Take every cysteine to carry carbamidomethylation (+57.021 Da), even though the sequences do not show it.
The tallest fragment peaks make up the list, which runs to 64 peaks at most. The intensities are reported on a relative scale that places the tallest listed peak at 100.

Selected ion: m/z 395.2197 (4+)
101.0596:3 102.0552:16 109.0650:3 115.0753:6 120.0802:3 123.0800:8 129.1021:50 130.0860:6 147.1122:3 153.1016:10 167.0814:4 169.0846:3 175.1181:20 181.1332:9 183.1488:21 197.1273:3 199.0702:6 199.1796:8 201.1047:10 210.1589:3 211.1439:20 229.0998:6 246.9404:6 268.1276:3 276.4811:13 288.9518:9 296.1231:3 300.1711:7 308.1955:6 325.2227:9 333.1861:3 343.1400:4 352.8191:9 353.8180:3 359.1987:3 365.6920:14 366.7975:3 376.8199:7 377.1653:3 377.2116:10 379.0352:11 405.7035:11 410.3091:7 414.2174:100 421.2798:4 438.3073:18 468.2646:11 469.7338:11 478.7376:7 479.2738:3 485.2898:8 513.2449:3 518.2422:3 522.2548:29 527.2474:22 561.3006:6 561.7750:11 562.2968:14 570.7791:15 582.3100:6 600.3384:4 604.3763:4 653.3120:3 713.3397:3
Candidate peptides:
1. KVPLPSEPMNPGRR (prob. 0.99)
Elemental formula: C68H116N22O19S; Precursor mass error: -0.7 ppm; Cleavages seen: 10 of 13; Source protein: UBX domain-containing protein 11 (UBXN11, Q5T124); Species: Homo sapiens
Identified fragments:
175.1181  y1
130.0860  y3+++
485.2898  y4
300.1711  y5++
365.6920  y6++
414.2174  y7++
276.4811  y7+++
478.7376  y8++
522.2548  y9++
570.7791  y10++
325.2227  b3
438.3073  b4
468.2646  y4-NH3
582.3100  y5-NH3
405.7035  y7-NH3++
469.7338  y8-H2O++
513.2449  y9-H2O++
561.7750  y10-H2O++
210.1589  b2-H2O
211.1439  b2-NH3
308.1955  b3-NH3
421.2798  b4-NH3
604.3763  b6-H2O
410.3091  a4
197.1273  internal VP
201.1047  internal PM-CO
229.0998  internal PM
343.1400  internal PMN
653.3120  internal PMNPGR
102.0552  imm E

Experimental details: Biological source: Homo sapiens. Conditions of this sample: material: ejaculated spermatozoa. Protease for the digest: trypsin. The fragmentation method was HCD.